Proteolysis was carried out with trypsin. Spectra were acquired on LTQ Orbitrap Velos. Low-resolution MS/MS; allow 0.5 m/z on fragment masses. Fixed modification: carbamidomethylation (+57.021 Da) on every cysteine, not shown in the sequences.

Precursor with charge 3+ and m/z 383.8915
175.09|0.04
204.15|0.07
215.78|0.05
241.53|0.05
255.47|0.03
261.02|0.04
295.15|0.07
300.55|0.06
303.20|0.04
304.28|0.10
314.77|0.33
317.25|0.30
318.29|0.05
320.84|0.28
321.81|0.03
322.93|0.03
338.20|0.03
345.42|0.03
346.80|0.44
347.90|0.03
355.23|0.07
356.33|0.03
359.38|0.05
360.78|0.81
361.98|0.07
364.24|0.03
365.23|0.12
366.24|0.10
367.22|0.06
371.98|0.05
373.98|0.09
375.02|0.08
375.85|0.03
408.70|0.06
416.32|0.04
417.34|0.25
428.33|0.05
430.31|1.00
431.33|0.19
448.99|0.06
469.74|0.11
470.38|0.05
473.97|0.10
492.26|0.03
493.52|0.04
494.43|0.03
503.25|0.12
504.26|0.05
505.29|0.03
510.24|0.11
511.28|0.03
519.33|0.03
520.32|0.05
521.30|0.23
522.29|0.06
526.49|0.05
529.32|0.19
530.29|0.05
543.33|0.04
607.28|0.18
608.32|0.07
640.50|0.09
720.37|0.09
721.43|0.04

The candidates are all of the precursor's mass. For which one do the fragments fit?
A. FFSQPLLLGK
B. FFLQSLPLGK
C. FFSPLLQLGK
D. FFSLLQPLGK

Pick A, FFSQPLLLGK. A count of matched b and y ions gives 12 for A, 6 for B, 4 for C and 5 for D.

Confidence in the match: 99%
Peak assignments: y2 = 204.15 | b2 = 295.15 | b5 2+ = 304.28 | y3 = 317.25 | y6 2+ = 320.84 | b6 2+ = 360.78 | b7 2+ = 417.34 | y8 2+ = 428.33 | y4 = 430.31 | y4 M+1 = 431.33 | b8 2+ = 473.97 | b4-H2O = 492.26 | b4 = 510.24 | b4 M+1 = 511.28 | y5 = 543.33 | b5 = 607.28 | b5 M+1 = 608.32 | y6 = 640.50 | b6 = 720.37 | b6 M+1 = 721.43